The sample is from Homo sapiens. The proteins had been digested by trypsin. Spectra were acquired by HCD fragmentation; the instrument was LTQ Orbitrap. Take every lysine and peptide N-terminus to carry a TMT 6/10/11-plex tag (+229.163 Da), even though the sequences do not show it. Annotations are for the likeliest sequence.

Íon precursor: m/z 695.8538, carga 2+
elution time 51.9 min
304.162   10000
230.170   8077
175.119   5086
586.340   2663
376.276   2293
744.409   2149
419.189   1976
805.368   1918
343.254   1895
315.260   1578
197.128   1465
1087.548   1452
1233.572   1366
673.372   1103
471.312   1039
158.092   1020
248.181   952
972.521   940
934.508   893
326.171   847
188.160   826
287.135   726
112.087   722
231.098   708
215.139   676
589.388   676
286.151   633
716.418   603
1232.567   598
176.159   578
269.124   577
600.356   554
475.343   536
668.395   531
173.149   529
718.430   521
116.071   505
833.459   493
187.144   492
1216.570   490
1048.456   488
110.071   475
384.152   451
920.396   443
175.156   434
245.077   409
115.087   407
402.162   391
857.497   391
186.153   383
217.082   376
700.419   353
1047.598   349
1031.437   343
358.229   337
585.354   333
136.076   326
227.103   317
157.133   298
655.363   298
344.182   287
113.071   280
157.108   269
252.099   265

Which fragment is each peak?
y1 +R = 175.119, y2 +E = 304.162, y3 +D = 419.189, y7 = 805.368, y8 +D = 920.396, y9 +Q = 1048.456, b1 +L = 343.254, b2 +Q = 471.312, b3 +D = 586.340, b4 +S = 673.372, b5 +A = 744.409, b6 +L = 857.497, b7 +D = 972.521, b8 +D = 1087.548, y1-H2O = 157.108, y1-NH3 = 158.092, y2-H2O = 286.151, y2-NH3 = 287.135, y3-NH3 = 402.162, y9-NH3 = 1031.437, b4-H2O = 655.363, a1 = 315.260, a5 = 716.418, int(DE-CO) = 217.082, int(DE) = 245.077, imm R-NH3 = 112.087, tag ion = 230.170

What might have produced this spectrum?
LQDSALDDER
ID confidence: 99%
Other contenders: -